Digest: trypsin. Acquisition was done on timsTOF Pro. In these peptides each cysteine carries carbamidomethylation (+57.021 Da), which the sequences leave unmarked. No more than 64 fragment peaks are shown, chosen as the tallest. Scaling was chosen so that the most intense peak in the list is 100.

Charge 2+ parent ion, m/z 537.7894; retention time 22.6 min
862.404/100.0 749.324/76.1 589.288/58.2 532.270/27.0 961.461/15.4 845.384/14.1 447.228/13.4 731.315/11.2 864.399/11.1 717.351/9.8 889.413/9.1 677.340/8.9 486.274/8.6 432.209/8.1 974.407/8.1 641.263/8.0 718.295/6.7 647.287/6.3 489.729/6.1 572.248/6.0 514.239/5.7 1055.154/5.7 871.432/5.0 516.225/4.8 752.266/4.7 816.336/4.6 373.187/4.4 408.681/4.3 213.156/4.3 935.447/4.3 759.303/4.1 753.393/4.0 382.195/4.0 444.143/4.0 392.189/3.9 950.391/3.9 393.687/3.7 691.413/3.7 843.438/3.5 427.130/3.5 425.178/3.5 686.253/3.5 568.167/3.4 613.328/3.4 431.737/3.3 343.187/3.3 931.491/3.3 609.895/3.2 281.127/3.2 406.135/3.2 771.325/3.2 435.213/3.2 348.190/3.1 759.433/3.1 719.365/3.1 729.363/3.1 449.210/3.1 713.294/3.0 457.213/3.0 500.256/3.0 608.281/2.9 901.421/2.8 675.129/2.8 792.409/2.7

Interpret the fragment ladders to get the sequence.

At charge 2+, a precursor m/z of 537.7894 gives a neutral mass of 1073.564 Da.

The y series goes from the C-terminus, and its starting value is water plus a proton (19.018):
y(n) 348.190: +329.172 = a gap, left open
y(n) 435.213: +87.023 = S
y(n) 532.270: +97.057 = P
y(n) 589.288: +57.018 = G
y(n) 749.324: +160.036 = C(+57.02)
y(n) 862.404: +113.080 = L/I
y(n) 961.461: +99.057 = V
Whole peptide (MH+) minus the last y ion: 113.11 = L/I

Beginning at a proton (1.007), read the b ions from the N-terminus:
b2 213.156: +212.149 = a gap consistent with L/I + V
b4 486.274: +273.118 = a gap consistent with C(+57.02) + L/I, or S + W
b(n) 871.432: +385.158 = a gap, left open
Step from the last b ion to MH+ less water: 185.13 = a gap consistent with G + K

Given the precursor mass, the b ion at 871.432 and the y ion at 348.190 break bonds that are 144.04 apart: a gap consistent with G + S

From these steps alone: LVLCGPS{144.04}{185.13}. L is written for L/I.

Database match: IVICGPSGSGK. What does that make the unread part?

144.04 Da is GS, whose residues add up to 144.053.
185.13 Da is GK, whose residues add up to 185.116.
Peptide mass: 1073.554 Da (calculated).

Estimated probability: 90%
Peak annotations:
* 348.19 = y(4)
* 435.21 = y(5)
* 532.27 = y(6)
* 589.29 = y(7)
* 749.32 = y(8)
* 862.40 = y(9)
* 961.46 = y(10)
* 213.16 = b(2)
* 486.27 = b(4)
* 871.43 = b(9)
* 731.32 = y(8)-H2O
* 845.38 = y(9)-NH3
* 843.44 = a(9)
* 373.19 = VIC internal